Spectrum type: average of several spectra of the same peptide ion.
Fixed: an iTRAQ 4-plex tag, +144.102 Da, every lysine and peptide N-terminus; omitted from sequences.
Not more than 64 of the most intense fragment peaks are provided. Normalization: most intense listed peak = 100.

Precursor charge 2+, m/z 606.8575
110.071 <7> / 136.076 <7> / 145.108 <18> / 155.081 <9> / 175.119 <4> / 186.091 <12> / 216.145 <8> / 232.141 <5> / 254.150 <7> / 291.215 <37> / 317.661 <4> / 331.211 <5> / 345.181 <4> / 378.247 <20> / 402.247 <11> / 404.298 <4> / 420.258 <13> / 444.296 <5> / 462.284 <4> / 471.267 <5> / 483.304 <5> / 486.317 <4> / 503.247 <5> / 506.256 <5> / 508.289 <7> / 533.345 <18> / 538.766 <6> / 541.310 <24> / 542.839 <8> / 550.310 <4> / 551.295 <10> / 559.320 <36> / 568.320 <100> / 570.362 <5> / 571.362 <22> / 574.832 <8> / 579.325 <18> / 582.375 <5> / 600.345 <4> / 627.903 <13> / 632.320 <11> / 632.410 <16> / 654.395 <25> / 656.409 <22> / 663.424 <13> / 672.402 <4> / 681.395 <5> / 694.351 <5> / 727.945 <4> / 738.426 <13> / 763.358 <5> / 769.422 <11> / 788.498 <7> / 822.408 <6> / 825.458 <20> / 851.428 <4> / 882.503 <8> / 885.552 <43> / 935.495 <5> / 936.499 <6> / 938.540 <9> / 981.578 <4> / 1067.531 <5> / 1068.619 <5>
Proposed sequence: SVLDIYSK (firm)
Mods: only the fixed ones
Molecular formula: C50[13C]6H93N11[15N]2O16
Calculated monoisotopic mass: 1211.7005 Da
Labelled peaks:
110.071 <7> <n/a> / 136.076 <7> <imm(Y)> / 145.108 <18> <cleaved tag> / 155.081 <9> <n/a> / 175.119 <4> <n/a> / 186.091 <12> <n/a> / 216.145 <8> <n/a> / 232.141 <5> <b1> / 254.150 <7> <n/a> / 291.215 <37> <y1> / 317.661 <4> <n/a> / 331.211 <5> <b2> / 345.181 <4> <n/a> / 378.247 <20> <y2> / 402.247 <11> <n/a> / 404.298 <4> <n/a> / 420.258 <13> <n/a> / 444.296 <5> <b3> / 462.284 <4> <n/a> / 471.267 <5> <n/a> / 483.304 <5> <n/a> / 486.317 <4> <n/a> / 503.247 <5> <n/a> / 506.256 <5> <n/a> / 508.289 <7> <n/a> / 533.345 <18> <n/a> / 538.766 <6> <n/a> / 541.310 <24> <y3> / 542.839 <8> <n/a> / 550.310 <4> <n/a> / 551.295 <10> <n/a> / 559.320 <36> <b4> / 568.320 <100> <n/a> / 570.362 <5> <n/a> / 571.362 <22> <n/a> / 574.832 <8> <n/a> / 579.325 <18> <n/a> / 582.375 <5> <n/a> / 600.345 <4> <n/a> / 627.903 <13> <n/a> / 632.320 <11> <n/a> / 632.410 <16> <n/a> / 654.395 <25> <y4> / 656.409 <22> <n/a> / 663.424 <13> <n/a> / 672.402 <4> <b5> / 681.395 <5> <n/a> / 694.351 <5> <n/a> / 727.945 <4> <n/a> / 738.426 <13> <n/a> / 763.358 <5> <n/a> / 769.422 <11> <y5> / 788.498 <7> <n/a> / 822.408 <6> <n/a> / 825.458 <20> <n/a> / 851.428 <4> <n/a> / 882.503 <8> <y6> / 885.552 <43> <n/a> / 935.495 <5> <n/a> / 936.499 <6> <n/a> / 938.540 <9> <n/a> / 981.578 <4> <y7> / 1067.531 <5> <n/a> / 1068.619 <5> <n/a>

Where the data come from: Source organism: Plasmodium falciparum. Method used for fragmentation: HCD.